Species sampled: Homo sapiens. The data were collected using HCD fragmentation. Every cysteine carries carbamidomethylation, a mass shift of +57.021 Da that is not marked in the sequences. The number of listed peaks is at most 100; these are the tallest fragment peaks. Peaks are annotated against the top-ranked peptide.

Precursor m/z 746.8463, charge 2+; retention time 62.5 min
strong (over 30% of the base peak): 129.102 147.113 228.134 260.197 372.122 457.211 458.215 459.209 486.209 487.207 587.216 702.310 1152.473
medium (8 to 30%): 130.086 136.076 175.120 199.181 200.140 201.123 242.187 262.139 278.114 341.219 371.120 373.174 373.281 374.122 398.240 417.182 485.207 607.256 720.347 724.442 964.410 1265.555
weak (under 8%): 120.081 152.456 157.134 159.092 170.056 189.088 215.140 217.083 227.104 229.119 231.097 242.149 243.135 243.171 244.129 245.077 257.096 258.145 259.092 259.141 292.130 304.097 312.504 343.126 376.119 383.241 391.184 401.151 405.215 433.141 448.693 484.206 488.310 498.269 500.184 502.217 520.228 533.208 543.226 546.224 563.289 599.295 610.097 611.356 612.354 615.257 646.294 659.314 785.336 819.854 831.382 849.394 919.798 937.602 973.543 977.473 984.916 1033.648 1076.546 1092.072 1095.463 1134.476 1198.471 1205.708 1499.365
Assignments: 147.11 y1 +K, 262.14 y2 +D, 391.18 y3 +E, 520.23 y4 +E, 607.26 y5 +S, 720.35 y6 +L, 849.39 y7 +E, 964.41 y8 +D, 1095.46 y9 +M, 1152.47 y10 +G, 1265.56 y11 +L, 228.13 b2 +(+43.01)-AI, 341.22 b3 +L, 398.24 b4 +G, 129.10 y1-H2O, 130.09 y1-NH3, 244.13 y2-H2O, 373.17 y3-H2O, 502.22 y4-H2O, 831.38 y7-H2O, 1134.48 y10-H2O, 200.14 a2, 304.10 int GMD, 374.12 int EED, 376.12 int MDE, 417.18 int LGMD, 433.14 int GMDE, 459.21 int ELSE
Candidate sequences:
1. (+43.01)-AILGMDELSEEDK [high]
Calculated mass: 1491.6763 Da | Matched intensity: 38% | Cleavages seen: 11 of 12 | Species: Homo sapiens | Measured neutral mass: 1491.678 Da